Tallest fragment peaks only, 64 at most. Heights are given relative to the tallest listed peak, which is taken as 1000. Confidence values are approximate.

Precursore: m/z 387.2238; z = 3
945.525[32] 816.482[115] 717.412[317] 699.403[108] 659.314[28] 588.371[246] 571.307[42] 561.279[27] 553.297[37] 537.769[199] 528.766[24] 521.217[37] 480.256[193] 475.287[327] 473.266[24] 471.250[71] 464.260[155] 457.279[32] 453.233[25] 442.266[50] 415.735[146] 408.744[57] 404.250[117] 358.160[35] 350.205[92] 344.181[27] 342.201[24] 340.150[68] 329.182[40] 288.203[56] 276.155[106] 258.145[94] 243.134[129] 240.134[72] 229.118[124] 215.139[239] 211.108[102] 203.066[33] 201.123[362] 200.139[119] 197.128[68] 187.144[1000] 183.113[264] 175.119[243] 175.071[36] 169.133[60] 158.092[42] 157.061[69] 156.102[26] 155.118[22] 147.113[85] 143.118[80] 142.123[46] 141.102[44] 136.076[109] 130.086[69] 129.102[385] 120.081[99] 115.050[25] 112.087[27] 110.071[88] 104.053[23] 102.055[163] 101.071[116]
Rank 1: TLEVEIAKEK
Reliability: high, 99%
Modifications: none | Monoisotopic mass: 1158.6496 Da | Explained intensity: 67% | Source protein: Plasmalemma vesicle-associated protein (PLVAP, Q9BX97) | Protein's organism: Homo sapiens | Precursor neutral mass: 1158.650 Da
Explained peaks:
147.11: y1
276.16: y2
404.25: y3
475.29: y4
588.37: y5
717.41: y6
816.48: y7
408.74: y7++
945.53: y8
473.27: y8++
215.14: b2
344.18: b3
129.10: y1-H2O
130.09: y1-NH3
258.15: y2-H2O
457.28: y4-H2O
699.40: y6-H2O
350.21: y6-H2O++
464.26: y8-H2O++
197.13: b2-H2O
187.14: a2
200.14: internal AK
201.12: internal EV-CO
211.11: internal EV-H2O
229.12: internal EV
243.13: internal LE
329.18: internal AKE
340.15: internal EVE-H2O
342.20: internal LEV
358.16: internal EVE
442.27: internal EIAK
102.06: imm. E

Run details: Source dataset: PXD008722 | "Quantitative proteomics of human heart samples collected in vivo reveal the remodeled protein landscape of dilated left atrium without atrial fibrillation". The biological source of the sample is Homo sapiens. Experimental condition: material: right atrium biopsy; clinical group: mitral valve regurgitation; fraction: 6. enzyme=trypsin. Instrument: Q Exactive (fragmentation by HCD).